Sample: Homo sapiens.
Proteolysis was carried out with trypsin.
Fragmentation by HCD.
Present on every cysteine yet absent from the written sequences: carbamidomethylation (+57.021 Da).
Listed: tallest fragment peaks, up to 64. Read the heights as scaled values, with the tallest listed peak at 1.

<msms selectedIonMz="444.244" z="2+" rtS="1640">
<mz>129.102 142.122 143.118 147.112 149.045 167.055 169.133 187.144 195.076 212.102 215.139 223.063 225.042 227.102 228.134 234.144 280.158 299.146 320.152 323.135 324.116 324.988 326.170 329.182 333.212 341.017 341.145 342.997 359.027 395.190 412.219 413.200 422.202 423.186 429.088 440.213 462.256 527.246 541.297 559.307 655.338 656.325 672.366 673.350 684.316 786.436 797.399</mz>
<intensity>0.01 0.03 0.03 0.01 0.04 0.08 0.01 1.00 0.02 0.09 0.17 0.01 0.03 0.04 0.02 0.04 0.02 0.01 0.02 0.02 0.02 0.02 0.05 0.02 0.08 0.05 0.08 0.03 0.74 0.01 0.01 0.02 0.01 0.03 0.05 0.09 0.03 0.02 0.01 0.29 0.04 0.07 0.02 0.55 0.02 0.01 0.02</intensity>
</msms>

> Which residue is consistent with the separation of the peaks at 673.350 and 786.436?
For a gap of 113.086, the match is leucine or isoleucine (L/I), with residue mass 113.084.

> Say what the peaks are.
y1 at 147.112, y2 at 234.144, y3 at 333.212, y4 at 462.256, y5 at 559.307, y5²⁺ at 280.158, y6 at 673.350, y7 at 786.436, b2 at 215.139, b3 at 329.182, y1-H2O at 129.102, y5-H2O at 541.297, y6-H2O at 655.338, y6-NH3 at 656.325, a2 at 187.144, int(NP) at 212.102, int(PQ(+0.98)) at 227.102, int(IN) at 228.134, int(PQ(+0.98)V) at 326.170, int(NPQ(+0.98)) at 341.145, int(PQ(+0.98)VS) at 413.200, int(NPQ(+0.98)V) at 440.213

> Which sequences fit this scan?
TINPQ(+0.98)VSK (near certain)